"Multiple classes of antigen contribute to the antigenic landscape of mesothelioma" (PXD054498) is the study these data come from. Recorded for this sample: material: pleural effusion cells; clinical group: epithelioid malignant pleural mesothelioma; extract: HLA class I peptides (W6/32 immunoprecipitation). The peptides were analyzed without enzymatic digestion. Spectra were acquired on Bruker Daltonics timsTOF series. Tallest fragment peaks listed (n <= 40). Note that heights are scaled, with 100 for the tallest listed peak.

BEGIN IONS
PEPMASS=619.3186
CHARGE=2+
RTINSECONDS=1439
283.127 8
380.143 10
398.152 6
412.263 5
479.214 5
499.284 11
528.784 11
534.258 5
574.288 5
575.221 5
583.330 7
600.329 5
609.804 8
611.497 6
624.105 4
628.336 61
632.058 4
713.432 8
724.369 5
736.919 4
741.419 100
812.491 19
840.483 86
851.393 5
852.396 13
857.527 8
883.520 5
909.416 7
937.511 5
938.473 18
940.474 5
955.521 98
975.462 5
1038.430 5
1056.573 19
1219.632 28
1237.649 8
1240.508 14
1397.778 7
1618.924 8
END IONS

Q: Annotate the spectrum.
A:
ion	m/z
y2 +TY	283.127
y3 +D	398.152
b4	412.263
b6 +SE	628.336
b7 +L	741.419
b8 +V	840.483
b9 +D	955.521
b10^2 +T	528.784
y3-18	380.143
y4-18	479.214
b9-18	937.511
a7	713.432
a8	812.491

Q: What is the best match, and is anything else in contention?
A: {"RVVGSELVDTY": "99%"}

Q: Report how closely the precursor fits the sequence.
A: Calculation gives m/z 619.3248, hence an error of -10.0 ppm.

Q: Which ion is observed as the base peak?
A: m/z 741.419, ion b7, the first 7 residues (RVVGSEL), charge 1+.

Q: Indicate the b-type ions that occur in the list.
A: b4, b6, b7, b8, b9 and b10.

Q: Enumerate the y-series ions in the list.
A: y2 and y3.